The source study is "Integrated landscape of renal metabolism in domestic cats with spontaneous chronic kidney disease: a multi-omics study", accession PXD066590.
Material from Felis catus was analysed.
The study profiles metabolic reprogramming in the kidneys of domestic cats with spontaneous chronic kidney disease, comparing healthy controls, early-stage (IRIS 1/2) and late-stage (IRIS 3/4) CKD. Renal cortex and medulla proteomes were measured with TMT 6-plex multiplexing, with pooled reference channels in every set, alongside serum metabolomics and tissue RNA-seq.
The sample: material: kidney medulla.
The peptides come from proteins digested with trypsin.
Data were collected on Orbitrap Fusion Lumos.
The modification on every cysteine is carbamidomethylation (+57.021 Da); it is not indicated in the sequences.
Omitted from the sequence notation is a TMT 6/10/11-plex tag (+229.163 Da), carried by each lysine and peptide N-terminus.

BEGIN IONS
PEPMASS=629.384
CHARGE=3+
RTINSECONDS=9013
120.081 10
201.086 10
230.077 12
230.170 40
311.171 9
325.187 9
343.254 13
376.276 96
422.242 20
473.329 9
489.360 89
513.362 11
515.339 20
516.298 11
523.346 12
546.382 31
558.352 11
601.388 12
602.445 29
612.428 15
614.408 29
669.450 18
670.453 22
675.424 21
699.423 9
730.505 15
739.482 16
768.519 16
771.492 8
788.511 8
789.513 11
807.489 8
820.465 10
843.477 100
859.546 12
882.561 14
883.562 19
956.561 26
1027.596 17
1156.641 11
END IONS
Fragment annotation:
internal AE	201.086
internal ND	230.077
intact tag	230.170
b_1	343.254
y_1	376.276
y_2	489.360
b_3	515.339
y_3	602.445
b_4	614.408
y_4	730.505
b_6	843.477
y_5	859.546
b_7	956.561
b_8	1027.596
b_9	1156.641
Putative peptide: ITAVNDIAEQLLK (confidence 99%)
Modified residues: only the fixed ones
Monoisotopic mass: 1885.1290 Da
Explained intensity: 61%
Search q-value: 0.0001
Protein: Spectrin beta chain (SPTBN2, A0ABI8ASC8)
Measured neutral mass: 1885.130 Da
Order not shown by the fragments: T2-A3, N5-D6